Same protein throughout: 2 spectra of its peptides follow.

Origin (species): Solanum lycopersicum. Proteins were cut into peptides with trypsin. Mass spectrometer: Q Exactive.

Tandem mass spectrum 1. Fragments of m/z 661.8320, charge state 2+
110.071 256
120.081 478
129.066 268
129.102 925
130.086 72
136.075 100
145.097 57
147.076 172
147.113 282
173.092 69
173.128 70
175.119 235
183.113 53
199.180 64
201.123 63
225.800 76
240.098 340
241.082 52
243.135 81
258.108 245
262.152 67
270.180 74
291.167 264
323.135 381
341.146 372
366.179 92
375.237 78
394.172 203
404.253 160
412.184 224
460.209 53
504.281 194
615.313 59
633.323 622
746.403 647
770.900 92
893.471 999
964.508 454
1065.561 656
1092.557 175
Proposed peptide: EQTAFIEEISR (99%)
Explained peaks: 120.081 imm F, 145.097 int(TA-CO), 173.092 int(TA), 173.128 int(IS-CO), 175.119 y1, 183.113 int(IS-H2O), 201.123 int(IS), 240.098 b2-H2O, 241.082 b2-NH3, 243.135 int(IE), 258.108 b2, 262.152 y2, 341.146 b3-H2O, 375.237 y3, 412.184 b4-H2O, 504.281 y4, 615.313 y5-H2O, 633.323 y5, 746.403 y6, 893.471 y7, 964.508 y8, 1065.561 y9

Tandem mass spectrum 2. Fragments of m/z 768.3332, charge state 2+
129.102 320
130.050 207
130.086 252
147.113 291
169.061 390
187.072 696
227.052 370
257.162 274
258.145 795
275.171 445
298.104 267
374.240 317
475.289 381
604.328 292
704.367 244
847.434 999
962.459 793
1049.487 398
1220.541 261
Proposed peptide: EGEGNSDGWETVQK (99%)
Explained peaks: 129.102 y1-H2O, 130.086 y1-NH3, 147.113 y1, 169.061 b2-H2O, 187.072 b2, 257.162 y2-H2O, 258.145 y2-NH3, 275.171 y2, 298.104 b3-H2O, 374.240 y3, 475.289 y4, 604.328 y5, 847.434 y7, 962.459 y8, 1049.487 y9, 1220.541 y11

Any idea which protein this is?
EndoU domain-containing protein (LOC101254411, A0A3Q7HU84).

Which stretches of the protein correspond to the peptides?
EGEGNSDGWETVQK (107-120), EQTAFIEEISR (249-259).

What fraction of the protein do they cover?
25 of 432 residues; coverage 6%.